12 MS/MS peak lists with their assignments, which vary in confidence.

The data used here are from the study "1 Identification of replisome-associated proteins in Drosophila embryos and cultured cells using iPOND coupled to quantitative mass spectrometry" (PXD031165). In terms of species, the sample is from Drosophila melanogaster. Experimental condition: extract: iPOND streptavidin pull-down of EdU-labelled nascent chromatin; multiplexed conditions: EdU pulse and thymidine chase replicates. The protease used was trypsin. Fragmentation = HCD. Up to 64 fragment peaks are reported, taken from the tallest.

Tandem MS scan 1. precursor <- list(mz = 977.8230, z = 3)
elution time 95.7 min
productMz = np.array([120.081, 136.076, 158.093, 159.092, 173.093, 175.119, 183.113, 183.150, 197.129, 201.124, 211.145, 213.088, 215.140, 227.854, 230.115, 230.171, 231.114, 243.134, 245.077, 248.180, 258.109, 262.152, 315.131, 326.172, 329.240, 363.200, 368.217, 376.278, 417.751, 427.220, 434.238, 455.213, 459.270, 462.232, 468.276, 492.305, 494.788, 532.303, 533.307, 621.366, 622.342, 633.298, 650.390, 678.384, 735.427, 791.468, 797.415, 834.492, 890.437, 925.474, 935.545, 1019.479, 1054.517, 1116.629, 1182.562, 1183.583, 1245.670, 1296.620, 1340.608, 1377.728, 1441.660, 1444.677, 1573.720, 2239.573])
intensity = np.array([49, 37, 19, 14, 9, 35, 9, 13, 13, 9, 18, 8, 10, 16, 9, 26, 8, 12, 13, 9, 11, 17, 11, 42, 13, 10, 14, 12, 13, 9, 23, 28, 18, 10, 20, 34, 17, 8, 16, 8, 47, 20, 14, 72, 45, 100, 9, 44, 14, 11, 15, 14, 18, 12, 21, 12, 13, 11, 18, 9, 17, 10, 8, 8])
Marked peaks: immonium F 120.081, immonium Y 136.076, y1-NH3 158.093, immonium W 159.092, y1 175.119, int(LP-CO) 183.150, int(LP) 211.145, int(EL-CO) 215.140, int(QT) 230.115, tag ion 230.171, int(EL) 243.134, int(DE) 245.077, int(EQ) 258.109, int(PLD) 326.172, b1 329.240, y3 363.200, y4 434.238, int(PLDE) 455.213, b2 492.305, y5 533.307, a3 650.390, b3 678.384, b4 791.468, y7 797.415, y8 925.474, y9 1054.517, b7 1116.629, b8 1245.670, y13 1444.677, y14 1573.720
Best hit: (+229.16)-VYWLPLDELEFN(+0.98)GAEQTYVASTR
Posterior probability: 90%
Error: -2.4 ppm; Intensity explained: 57%; Measured neutral mass: 2930.447 Da

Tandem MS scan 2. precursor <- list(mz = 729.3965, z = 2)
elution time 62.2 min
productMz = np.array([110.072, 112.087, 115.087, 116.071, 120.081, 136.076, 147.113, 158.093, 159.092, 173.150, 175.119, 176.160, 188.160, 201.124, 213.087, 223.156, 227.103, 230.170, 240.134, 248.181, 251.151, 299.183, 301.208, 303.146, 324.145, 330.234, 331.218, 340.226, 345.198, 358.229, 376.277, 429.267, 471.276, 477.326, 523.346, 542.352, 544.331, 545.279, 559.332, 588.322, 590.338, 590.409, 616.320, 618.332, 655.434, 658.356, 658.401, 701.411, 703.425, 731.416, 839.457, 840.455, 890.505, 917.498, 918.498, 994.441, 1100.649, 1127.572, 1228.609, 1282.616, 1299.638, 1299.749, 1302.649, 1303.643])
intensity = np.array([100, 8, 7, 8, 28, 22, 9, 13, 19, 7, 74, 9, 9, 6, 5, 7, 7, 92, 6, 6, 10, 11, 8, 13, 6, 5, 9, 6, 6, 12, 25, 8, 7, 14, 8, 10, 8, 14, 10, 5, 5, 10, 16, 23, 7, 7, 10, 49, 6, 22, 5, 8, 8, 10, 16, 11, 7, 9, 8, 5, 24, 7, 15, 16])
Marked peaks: immonium H 110.072, immonium R-NH3 112.087, y1-NH3 158.093, immonium W 159.092, y1 175.119, tag ion 230.170, b1 331.218, b3-H2O 471.276, a4 590.338, b4 618.332, a5 703.425, b5 731.416, y6 839.457, y6 M+1 840.455, b6 917.498, b6 M+1 918.498
Best hit: (+229.16)-TGTELWHIDR with an M+1 precursor
Posterior probability: 90%
Intensity explained: 44%; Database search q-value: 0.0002; Measured neutral mass: 1456.778 Da (M+1 peak)

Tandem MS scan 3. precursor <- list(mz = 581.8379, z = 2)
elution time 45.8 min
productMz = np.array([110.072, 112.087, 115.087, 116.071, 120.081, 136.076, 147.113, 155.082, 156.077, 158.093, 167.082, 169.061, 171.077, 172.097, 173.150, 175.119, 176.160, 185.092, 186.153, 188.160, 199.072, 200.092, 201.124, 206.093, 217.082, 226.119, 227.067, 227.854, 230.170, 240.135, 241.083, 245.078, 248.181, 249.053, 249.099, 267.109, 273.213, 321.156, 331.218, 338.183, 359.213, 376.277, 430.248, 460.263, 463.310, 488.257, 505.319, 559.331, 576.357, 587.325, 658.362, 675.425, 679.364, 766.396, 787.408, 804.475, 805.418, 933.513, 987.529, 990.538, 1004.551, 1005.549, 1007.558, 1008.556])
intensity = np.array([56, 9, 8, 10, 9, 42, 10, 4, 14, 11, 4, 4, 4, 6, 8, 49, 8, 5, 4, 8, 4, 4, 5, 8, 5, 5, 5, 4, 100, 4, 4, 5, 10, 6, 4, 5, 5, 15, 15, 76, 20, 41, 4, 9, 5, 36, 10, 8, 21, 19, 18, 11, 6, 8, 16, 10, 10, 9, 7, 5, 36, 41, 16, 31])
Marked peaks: nothing assigned
Best hit: unidentified
Measured neutral mass: 1161.661 Da

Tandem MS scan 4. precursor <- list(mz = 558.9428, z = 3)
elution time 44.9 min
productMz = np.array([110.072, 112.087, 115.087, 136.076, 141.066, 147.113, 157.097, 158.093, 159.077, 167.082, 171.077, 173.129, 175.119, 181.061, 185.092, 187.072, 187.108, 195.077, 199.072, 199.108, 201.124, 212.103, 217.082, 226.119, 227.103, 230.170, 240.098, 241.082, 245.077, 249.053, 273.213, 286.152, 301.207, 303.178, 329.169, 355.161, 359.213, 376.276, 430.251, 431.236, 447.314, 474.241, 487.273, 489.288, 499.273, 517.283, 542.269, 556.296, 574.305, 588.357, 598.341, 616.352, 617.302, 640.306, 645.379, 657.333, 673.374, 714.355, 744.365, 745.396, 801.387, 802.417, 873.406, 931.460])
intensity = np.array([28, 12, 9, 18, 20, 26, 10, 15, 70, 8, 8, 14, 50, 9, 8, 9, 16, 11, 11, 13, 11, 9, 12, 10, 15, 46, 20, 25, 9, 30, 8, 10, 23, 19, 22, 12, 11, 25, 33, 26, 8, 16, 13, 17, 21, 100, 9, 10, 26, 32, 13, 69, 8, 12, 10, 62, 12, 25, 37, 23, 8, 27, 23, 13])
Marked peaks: immonium R-NH3 112.087, int(SP-CO) 157.097, y1-NH3 158.093, int(SP-H2O) 167.082, y1 175.119, int(SP) 185.092, int(SV) 187.108, int(ES-H2O) 199.072, int(PE-CO) 199.108, int(ES) 217.082, int(PE) 227.103, tag ion 230.170, a1 273.213, y2-NH3 286.152, b1 301.207, y2 303.178, y5(2+) 329.169, int(PEQ) 355.161, b2 430.251, y3 431.236, a3 489.288, b3-H2O 499.273, b3 517.283, y4-H2O 542.269, a4 588.357, b4-H2O 598.341, b4 616.352, y5-NH3 640.306, y5 657.333, y6 744.365, b5 802.417, y7 873.406, b6 931.460
Best hit: (+229.16)-AESVE(+57.02)ESPEQQR
Posterior probability: 70%
Measured neutral mass: 1673.807 Da

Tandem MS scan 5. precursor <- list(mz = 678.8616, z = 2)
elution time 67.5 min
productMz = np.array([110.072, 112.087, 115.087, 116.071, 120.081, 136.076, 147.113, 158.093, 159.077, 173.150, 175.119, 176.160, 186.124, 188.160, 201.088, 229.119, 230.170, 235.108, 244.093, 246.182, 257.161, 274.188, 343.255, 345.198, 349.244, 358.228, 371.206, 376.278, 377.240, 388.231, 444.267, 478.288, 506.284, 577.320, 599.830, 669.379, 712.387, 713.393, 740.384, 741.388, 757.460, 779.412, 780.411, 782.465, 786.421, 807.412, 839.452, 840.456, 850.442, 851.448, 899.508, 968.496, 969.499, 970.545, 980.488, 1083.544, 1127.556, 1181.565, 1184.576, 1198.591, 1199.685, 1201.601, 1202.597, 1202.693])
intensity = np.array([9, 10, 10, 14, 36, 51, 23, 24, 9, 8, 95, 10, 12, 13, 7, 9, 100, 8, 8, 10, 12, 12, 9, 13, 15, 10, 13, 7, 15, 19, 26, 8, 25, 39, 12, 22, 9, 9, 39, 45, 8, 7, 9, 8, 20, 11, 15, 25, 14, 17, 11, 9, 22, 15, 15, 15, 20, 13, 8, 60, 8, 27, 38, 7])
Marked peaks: immonium R-NH3 112.087, immonium F 120.081, immonium Y 136.076, y1-NH3 158.093, y1 175.119, tag ion 230.170, y2-NH3 257.161, y2 274.188, a1 349.244, y3-NH3 371.206, b1 377.240, y3 388.231, a2 478.288, b2 506.284, b3 577.320, a4 712.387, a4 M+1 713.393, b4 740.384, b4 M+1 741.388, y6 779.412, y6 M+1 780.411, b5 839.452, b5 M+1 840.456, y7 850.442, y7 M+1 851.448, b6 968.496, b6 M+1 969.499
Best hit: (+229.16)-FEAYVENVR with an M+1 precursor
Posterior probability: 99%
Intensity explained: 57%; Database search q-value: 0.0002; Measured neutral mass: 1355.709 Da (M+1 peak)

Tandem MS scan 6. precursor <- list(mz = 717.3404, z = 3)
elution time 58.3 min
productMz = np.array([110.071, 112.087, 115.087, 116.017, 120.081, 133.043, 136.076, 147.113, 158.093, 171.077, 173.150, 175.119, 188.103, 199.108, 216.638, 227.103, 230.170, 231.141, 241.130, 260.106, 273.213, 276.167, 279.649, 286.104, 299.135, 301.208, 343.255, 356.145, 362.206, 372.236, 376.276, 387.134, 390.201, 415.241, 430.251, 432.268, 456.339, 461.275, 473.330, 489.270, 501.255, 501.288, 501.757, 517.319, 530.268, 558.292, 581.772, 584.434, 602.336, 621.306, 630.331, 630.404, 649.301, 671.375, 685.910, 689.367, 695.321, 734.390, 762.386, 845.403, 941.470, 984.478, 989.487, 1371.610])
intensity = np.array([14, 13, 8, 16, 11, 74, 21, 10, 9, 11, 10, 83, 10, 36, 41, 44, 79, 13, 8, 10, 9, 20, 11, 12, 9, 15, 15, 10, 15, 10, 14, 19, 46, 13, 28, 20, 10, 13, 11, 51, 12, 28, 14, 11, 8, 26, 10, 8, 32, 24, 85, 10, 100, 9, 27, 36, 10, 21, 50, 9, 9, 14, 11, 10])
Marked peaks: immonium R-NH3 112.087, immonium C(cam) 133.043, y1-NH3 158.093, y1 175.119, y3(2+) 216.638, tag ion 230.170, int(PEE) 356.145, a1 362.206, int(PEC(+57.02)) 387.134, b1 390.201, y3-NH3 415.241, y3 432.268, a2 461.275, b2 489.270, y8(2+) 501.255, y8(2+) M+1 501.757, y4-NH3 530.268, a3 621.306, b3 649.301, a4 734.390, b4 762.386, y8-NH3 984.478
Best hit: (+229.16)-C(+57.02)VC(+57.02)IPEC(+57.02)PEEVDTRR with an M+1 precursor
Posterior probability: 99%
Intensity explained: 50%; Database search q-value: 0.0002; Measured neutral mass: 2148.999 Da (M+1 peak)

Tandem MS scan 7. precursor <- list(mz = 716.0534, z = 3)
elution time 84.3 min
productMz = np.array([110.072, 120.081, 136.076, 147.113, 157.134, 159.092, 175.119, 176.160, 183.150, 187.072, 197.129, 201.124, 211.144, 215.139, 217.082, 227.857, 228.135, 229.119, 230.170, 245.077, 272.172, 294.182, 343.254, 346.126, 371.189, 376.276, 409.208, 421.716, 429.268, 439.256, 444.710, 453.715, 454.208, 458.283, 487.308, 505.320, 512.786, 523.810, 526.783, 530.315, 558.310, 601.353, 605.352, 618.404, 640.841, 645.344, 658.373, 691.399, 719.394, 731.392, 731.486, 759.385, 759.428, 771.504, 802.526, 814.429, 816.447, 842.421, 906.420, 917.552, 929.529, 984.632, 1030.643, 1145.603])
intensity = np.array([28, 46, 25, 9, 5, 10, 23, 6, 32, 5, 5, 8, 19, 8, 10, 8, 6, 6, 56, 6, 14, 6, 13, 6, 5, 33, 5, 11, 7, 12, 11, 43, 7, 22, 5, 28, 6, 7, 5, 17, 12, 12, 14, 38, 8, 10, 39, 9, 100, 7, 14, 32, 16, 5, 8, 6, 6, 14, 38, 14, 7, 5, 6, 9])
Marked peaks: immonium F 120.081, tag ion 230.170, b1 343.254, int(TDE) 346.126, y1 376.276, b2 458.283, y3 530.315, y4 601.353, b3 605.352, y5 658.373, a4 691.399, b4 719.394, y6 759.428, b5 816.447, b6 929.529, b8 1145.603
Best hit: (+229.16)-LDFNPLTDELTGAD(-18.01)GK(+229.16)
Posterior probability: 90%
Error: +1.1 ppm; Intensity explained: 40%; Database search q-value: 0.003; Measured neutral mass: 2145.138 Da

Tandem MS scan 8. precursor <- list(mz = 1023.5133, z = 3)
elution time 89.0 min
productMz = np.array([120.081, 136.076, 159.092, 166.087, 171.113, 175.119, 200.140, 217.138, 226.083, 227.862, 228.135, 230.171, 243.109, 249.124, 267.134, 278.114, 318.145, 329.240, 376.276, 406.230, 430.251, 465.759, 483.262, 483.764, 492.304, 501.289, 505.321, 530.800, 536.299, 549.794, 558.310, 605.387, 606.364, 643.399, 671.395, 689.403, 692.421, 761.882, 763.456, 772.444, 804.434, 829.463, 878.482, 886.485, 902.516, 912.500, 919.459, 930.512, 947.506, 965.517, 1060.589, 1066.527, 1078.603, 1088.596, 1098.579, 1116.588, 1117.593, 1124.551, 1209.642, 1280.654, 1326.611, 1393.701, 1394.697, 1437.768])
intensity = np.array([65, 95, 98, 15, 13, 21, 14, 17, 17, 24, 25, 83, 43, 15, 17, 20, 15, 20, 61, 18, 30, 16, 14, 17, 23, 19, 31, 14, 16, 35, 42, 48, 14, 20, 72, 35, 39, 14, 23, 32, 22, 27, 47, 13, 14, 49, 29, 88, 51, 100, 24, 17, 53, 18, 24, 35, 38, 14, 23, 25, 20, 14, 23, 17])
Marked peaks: immonium F 120.081, immonium Y 136.076, tag ion 230.171, b1 329.240, y1 376.276, b2 492.304, y2 505.321, b3 605.387, y3 606.364, y4-CH4SO 689.403, b4 692.421, b5 763.456, y5-CH4SO 804.434, b6 878.482, y6-CH4SO 919.459, b7-H2O 947.506, b7 965.517, b8-H2O 1060.589, y7-CH4SO 1066.527, b8 1078.603, b9 1209.642
Best hit: (+229.16)-VYLSADSLMLNIQDSGFDDM(+15.99)TEK(+229.16) with an M+2 precursor
Posterior probability: 85%
Alternatives: (+229.16)-VYLSADSLMLN(+0.98)IQDSGFDDM(+15.99)TEK(+229.16) with an M+1 precursor (10%)
The 1 Da shift has two readings: isotope or deamidation.
Intensity explained: 44%; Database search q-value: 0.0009; Measured neutral mass: 3067.518 Da (M+2 peak)

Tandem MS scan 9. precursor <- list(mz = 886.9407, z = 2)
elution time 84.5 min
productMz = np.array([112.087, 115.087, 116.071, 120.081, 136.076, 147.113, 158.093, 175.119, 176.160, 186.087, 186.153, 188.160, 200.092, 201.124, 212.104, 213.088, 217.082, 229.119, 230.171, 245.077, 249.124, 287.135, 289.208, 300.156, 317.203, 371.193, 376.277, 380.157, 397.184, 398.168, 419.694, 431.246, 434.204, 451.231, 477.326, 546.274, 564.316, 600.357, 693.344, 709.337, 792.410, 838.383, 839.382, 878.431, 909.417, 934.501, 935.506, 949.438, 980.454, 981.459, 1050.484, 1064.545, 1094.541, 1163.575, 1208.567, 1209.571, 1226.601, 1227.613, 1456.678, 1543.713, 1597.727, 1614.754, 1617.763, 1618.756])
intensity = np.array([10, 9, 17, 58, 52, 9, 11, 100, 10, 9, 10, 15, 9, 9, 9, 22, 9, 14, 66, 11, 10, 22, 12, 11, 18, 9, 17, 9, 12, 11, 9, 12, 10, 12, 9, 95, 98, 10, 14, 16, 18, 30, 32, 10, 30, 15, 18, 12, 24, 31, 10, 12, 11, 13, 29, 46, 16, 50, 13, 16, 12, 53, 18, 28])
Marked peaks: immonium R-NH3 112.087, immonium F 120.081, immonium Y 136.076, y1-NH3 158.093, y1 175.119, int(LD-CO) 201.124, int(LD) 229.119, tag ion 230.171, y2-NH3 287.135, a1 289.208, int(ALD) 300.156, b1 317.203, int(AALD) 371.193, b2 431.246, y3-NH3 434.204, y3 451.231, b3 546.274, y4 564.316, b4 709.337, b5 838.383, b5 M+1 839.382, b6 909.417, y8 934.501, y8 M+1 935.506, b7 980.454, b7 M+1 981.459, b9 1208.567, y10-NH3 1209.571, y10 1226.601, y10 M+1 1227.613
Best hit: (+229.16)-SNDYEAALDLFER with an M+1 precursor
Posterior probability: 99%
Intensity explained: 67%; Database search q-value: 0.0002; Measured neutral mass: 1771.867 Da (M+1 peak)

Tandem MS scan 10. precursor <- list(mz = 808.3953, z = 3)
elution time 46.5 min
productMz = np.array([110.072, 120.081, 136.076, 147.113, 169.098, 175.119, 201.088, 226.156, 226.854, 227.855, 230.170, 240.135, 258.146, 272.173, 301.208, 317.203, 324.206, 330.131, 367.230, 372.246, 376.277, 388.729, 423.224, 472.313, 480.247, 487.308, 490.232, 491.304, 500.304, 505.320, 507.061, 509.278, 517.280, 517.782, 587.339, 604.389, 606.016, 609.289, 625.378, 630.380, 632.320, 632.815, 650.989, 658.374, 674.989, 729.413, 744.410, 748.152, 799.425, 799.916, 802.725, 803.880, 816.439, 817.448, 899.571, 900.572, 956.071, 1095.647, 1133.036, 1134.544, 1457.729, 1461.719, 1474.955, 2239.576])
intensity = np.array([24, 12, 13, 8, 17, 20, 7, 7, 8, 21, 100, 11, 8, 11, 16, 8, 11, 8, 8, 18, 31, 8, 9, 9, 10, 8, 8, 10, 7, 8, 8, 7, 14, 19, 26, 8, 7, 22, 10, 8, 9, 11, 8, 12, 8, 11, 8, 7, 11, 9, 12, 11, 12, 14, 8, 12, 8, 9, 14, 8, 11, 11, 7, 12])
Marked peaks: tag ion 230.170, b1 301.208, y3(2+) 324.206, b2 372.246, y1 376.277, y4(2+) 388.729, a3 472.313, y2 491.304, b3 500.304, y6(2+) 517.280, y6(2+) M+1 517.782, b4 587.339, y3-NH3 630.380, b5 658.374, b6 729.413, b7-NH3 799.425, b7 816.439, b7 M+1 817.448
Best hit: (+229.16)-AAQSAASPMDNDQEERDK(+229.16) with an M+2 precursor
Posterior probability: 75%
Alternatives: (+229.16)-AAQSAASPMDN(+0.98)DQEERDK(+229.16) with an M+1 precursor (20%)
The 1 Da shift has two readings: isotope or deamidation.
Measured neutral mass: 2422.164 Da (M+2 peak)

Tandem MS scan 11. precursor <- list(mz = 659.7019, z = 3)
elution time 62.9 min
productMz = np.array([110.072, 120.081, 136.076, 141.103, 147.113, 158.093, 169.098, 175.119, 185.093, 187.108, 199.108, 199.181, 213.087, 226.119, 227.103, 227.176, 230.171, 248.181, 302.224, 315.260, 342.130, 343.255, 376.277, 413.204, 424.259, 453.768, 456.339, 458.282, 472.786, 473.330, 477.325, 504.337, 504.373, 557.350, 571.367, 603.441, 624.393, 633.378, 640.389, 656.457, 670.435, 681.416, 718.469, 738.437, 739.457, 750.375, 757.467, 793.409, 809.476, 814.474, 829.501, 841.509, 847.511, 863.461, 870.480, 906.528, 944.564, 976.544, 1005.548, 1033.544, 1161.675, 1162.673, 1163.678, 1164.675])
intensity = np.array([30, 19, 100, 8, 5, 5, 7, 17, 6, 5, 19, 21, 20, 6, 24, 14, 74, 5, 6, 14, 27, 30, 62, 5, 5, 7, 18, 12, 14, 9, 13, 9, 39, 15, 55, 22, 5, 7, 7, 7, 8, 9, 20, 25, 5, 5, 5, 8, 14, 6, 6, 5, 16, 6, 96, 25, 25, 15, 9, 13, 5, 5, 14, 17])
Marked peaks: tag ion 230.171, y1 376.277, b2 458.282, y2 504.337, b3 557.350, y3 633.378, b4 670.435, b5-H2O 739.457, b5 757.467, y4 793.409
Best hit: (+229.16)-VEVISTPEVC(+57.02)EQK(+229.16) with an M+1 precursor
Posterior probability: 85%
Intensity explained: 18%; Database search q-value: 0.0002; Measured neutral mass: 1976.084 Da (M+1 peak)

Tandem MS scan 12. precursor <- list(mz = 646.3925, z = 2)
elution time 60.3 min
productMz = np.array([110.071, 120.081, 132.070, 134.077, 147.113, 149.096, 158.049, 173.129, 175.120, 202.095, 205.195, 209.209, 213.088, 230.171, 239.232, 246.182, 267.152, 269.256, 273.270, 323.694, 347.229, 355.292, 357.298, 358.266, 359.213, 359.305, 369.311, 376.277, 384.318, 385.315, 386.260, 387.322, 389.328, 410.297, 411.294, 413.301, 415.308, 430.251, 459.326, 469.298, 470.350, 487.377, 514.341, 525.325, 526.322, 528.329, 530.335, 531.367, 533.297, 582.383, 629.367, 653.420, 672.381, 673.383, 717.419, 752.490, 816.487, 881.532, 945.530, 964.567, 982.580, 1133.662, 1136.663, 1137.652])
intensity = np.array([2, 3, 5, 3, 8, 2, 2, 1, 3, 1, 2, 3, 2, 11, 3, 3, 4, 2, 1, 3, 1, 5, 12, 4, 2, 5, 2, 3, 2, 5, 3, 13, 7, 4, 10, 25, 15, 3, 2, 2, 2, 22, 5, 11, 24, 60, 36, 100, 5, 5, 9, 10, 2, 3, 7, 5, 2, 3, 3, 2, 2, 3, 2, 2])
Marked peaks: tag ion 230.171, y1-H2O 358.266, b1 359.213, y1 376.277, b2 430.251, b3-H2O 525.325, b4 672.381, b4 M+1 673.383
Best hit: (+229.16)-EAIERSK(+229.16) with an M+1 precursor
Posterior probability: 40%
Measured neutral mass: 1290.770 Da (M+1 peak)